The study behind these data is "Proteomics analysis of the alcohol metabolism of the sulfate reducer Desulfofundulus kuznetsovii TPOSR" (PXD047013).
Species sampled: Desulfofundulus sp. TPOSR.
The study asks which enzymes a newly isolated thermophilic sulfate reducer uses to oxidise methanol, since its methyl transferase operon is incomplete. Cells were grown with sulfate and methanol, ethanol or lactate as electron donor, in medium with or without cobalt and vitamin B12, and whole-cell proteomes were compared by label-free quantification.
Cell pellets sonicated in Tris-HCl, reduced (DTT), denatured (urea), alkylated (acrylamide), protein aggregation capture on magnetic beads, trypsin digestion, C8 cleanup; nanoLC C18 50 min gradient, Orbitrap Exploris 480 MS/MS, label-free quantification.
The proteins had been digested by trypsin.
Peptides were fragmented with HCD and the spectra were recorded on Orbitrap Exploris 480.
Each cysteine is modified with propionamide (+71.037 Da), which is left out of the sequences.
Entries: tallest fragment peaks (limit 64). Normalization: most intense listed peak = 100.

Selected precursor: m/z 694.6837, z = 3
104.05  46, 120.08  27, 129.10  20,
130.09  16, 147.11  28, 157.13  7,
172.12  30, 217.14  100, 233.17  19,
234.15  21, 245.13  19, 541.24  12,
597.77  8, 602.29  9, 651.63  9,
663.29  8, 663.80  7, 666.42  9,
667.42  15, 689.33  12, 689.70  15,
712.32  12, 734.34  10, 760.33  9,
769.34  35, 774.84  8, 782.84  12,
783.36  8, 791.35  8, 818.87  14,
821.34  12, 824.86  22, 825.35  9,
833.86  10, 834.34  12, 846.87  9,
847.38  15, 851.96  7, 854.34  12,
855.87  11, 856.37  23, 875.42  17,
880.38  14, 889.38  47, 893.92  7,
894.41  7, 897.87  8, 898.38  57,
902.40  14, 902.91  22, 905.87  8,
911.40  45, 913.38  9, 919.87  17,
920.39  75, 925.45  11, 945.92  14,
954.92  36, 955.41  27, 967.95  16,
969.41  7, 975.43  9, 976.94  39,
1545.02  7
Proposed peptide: FLQTSHISEIMPDVLVSK + a calcium ion in place of two protons (+37.947 Da) (site open)
Conf.: low
Neutral mass: 2081.029 Da
Explained peaks: immonium M = 104.05, immonium F = 120.08, y1-18 = 129.10, y1-17 = 130.09, y1 = 147.11, a2 = 233.17, y2 = 234.15, b9(2+) = 541.24, b10(2+) = 597.77, b13-18(2+) = 760.33, b13(2+) = 769.34, b14(2+) = 818.87, b15(2+) = 875.42